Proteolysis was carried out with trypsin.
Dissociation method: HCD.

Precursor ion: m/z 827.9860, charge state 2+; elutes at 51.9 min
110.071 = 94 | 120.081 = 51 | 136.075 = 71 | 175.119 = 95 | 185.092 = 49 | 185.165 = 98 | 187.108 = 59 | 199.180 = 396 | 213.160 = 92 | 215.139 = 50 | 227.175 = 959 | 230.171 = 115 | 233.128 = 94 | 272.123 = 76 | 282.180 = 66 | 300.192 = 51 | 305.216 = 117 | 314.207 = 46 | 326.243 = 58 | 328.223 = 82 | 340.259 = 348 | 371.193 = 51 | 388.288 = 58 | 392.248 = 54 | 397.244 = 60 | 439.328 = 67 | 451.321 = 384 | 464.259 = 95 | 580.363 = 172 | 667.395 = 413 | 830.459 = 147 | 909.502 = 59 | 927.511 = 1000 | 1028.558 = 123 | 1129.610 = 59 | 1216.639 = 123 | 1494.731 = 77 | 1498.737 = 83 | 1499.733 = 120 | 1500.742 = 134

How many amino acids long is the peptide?
The peptide is 12 residues long.

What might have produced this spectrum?
LLIVSTTPYSEK[TMTpro]
Est. probability: 99%

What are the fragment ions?
136.075 (imm Y) | 185.165 (int IV-CO) | 187.108 (int VS) | 199.180 (a2) | 213.160 (int IV) | 227.175 (b2) | 282.180 (int IVS-H2O) | 300.192 (int IVS) | 305.216 (whole tag) | 326.243 (int LIV) | 340.259 (b3) | 439.328 (b4) | 451.321 (y1) | 580.363 (y2) | 667.395 (y3) | 830.459 (y4) | 909.502 (y5-H2O) | 927.511 (y5) | 1028.558 (y6) | 1129.610 (y7) | 1216.639 (y8)

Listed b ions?
b2, b3 and b4.

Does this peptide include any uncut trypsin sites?
No.

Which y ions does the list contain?
y1, y2, y3, y4, y5, y6, y7 and y8.

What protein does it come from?
RuvB-like 2 (RUVBL2, Q9Y230), residues 354 to 365.